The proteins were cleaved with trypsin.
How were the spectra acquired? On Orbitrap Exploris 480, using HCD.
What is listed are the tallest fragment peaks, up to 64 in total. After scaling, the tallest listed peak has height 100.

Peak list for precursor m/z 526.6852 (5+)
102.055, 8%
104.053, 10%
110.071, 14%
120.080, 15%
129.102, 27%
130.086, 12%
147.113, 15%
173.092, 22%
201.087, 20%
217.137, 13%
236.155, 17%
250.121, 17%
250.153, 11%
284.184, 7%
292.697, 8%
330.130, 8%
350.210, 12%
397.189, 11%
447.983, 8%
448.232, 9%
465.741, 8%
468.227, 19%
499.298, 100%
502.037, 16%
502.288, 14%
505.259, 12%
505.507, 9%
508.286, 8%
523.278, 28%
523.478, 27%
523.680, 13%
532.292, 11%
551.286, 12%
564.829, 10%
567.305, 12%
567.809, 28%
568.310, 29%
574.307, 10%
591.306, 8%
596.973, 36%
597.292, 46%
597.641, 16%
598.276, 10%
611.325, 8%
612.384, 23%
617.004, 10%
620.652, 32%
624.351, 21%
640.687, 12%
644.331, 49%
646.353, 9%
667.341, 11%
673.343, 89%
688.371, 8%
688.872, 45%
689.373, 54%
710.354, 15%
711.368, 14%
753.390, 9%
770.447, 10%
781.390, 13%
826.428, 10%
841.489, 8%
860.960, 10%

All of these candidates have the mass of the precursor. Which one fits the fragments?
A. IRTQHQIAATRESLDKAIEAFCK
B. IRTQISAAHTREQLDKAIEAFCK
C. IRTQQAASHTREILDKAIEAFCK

Answer: B, IRTQISAAHTREQLDKAIEAFCK. The matched b and y ions number 12 for A, 22 for B and 12 for C.

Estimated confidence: 99%
What each peak is: b4 499.298, y18 3+ 673.343, y17 3+ 644.331, y15 3+ 596.973, y16 3+ 620.652, parent-NH3 5+ 523.278, y1-H2O 129.102, parent-NH3 5+ M+1 523.478, b5 612.384, int. EA-CO 173.092, int. EA 201.087, y4 468.227, y2 250.121, F immonium 120.080, y6 710.354, y1 147.113, H immonium 110.071, y7 781.390, parent-NH3 5+ M+2 523.680, b17 3+ 640.687, b6 2+ 350.210, y14 3+ 551.286, y1-NH3 130.086, b4 2+ 250.153, y3 397.189, b15 3+ 574.307, b7 770.447, b15 2+ 860.960, b16 3+ 617.004, y14 2+ 826.428, b8 841.489, E immonium 102.055